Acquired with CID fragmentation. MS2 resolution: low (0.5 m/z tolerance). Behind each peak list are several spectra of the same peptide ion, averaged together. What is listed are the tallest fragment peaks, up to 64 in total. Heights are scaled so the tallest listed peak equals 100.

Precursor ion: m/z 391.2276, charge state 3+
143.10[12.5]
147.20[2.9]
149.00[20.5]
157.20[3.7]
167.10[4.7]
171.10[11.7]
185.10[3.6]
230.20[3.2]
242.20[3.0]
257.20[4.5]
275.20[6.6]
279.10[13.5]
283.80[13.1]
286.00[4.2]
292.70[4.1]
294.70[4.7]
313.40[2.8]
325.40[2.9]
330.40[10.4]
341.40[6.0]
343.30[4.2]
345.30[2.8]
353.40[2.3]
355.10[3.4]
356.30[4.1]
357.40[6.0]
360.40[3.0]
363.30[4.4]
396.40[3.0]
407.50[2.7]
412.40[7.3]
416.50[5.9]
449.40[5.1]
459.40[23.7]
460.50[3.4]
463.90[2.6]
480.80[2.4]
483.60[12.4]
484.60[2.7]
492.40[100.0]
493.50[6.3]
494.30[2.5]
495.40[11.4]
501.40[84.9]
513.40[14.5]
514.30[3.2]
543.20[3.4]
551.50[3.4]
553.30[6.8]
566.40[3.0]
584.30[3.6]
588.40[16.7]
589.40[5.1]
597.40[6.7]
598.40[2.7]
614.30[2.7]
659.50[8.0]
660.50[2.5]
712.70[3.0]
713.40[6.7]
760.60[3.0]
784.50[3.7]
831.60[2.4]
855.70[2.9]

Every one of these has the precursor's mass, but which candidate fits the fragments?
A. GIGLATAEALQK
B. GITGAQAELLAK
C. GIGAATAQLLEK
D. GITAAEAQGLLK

Choice A (GIGLATAEALQK). Match counts for b and y ions: 19 for A, 3 for B, 3 for C and 6 for D.

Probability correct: 99%
Peaks accounted for: 147.20 y1; 275.20 y2; 459.40 y4; 588.40 y5; 659.50 y6; 330.40 y6²⁺; 760.60 y7; 831.60 y8; 501.40 y10²⁺; 171.10 b2; 341.40 b4; 412.40 b5; 584.30 b7; 713.40 b8; 784.50 b9; 492.40 y10-H2O²⁺; 495.40 b6-H2O; 283.80 b7-H2O²⁺; 143.10 a2; 513.40 b6 or b11²⁺; 460.50 y4 isotope; 589.40 y5 isotope; 660.50 y6 isotope